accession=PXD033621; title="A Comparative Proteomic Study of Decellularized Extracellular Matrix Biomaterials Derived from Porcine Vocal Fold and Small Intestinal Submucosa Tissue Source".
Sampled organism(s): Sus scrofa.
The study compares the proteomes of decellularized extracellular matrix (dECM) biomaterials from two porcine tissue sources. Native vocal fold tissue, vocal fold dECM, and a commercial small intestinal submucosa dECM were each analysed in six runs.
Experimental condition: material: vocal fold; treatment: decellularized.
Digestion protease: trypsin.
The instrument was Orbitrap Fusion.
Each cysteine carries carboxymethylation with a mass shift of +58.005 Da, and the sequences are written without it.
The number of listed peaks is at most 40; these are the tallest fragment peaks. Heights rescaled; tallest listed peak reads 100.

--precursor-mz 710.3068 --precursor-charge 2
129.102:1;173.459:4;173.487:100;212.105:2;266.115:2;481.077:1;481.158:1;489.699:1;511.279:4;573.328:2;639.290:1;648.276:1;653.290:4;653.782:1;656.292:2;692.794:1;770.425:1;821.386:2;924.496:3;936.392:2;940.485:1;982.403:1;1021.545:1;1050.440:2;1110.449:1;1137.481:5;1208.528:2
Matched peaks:
y5: 573.328
y7 +SC: 821.386
y8 +D: 936.392
y9 +N: 1050.440
y10 +S: 1137.481
y11 +A: 1208.528
y12^2+ +P: 653.290
b2 +NP: 212.105
y1-18: 129.102
b3-17: 266.115
ID: NPASNDSCPSLEK
Certainty: 99%
Molecular formula: C56H90N16O25S; Calculated monoisotopic mass: 1418.5984 Da; Precursor mass error: +0.5 ppm; Matched intensity: 16%; Bond coverage: 7 of 12; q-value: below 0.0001